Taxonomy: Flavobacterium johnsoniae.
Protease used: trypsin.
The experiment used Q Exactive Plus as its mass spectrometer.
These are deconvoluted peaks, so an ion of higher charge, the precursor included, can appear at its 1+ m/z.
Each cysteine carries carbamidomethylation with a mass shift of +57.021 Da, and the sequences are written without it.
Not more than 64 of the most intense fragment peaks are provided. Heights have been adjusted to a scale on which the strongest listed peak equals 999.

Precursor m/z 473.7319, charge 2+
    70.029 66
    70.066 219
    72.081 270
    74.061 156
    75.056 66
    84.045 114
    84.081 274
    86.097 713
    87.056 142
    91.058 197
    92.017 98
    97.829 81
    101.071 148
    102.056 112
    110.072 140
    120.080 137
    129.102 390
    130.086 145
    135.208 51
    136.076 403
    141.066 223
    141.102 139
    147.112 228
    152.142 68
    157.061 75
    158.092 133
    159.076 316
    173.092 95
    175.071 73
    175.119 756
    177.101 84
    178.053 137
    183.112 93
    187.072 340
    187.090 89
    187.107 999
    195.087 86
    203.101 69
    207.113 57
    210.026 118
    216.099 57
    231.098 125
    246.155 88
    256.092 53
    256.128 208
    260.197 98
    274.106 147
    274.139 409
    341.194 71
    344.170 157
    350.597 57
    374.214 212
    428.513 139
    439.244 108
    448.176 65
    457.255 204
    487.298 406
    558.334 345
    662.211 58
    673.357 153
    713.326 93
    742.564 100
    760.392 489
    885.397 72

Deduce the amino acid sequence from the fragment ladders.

The precursor at m/z 473.7319, charge 2+, has a neutral mass of 945.449 Da.

y series, C-terminal residue first, counted from water plus a proton (19.018):
y1 175.119: +156.101 = R
y2 246.155: +71.036 = A
y3 374.214: +128.059 = Q
y4 487.298: +113.084 = L/I
y5 558.334: +71.036 = A
y6 673.357: +115.023 = D
y7 760.392: +87.035 = S
From the last y ion to the whole peptide (MH+): 186.06 = a gap, perhaps W, or A + D, or E + G

b series, N-terminal residue first, counted from a proton (1.007):
b ion 187.072: +186.065 = a gap, perhaps W, or A + D, or E + G
b ion 274.106: +87.034 = S

These steps get as far as [186.065 Da]SDALQAR, leaving the gaps open. L = Leu or Ile.

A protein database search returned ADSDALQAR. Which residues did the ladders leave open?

AD weighs 186.064, for the gap of 186.065.
Peptide mass: 945.452 Da (calculated).

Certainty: 99%
Peak assignments: 84.045 imm(Q-NH3) | 86.097 imm(L/I) | 101.071 imm(Q) | 158.092 y1-NH3 | 159.076 a2 | 175.119 y1 | 187.072 b2 | 246.155 y2 | 256.092 b3-H2O | 274.106 b3 | 374.214 y3 | 487.298 y4 | 558.334 y5 | 673.357 y6 | 760.392 y7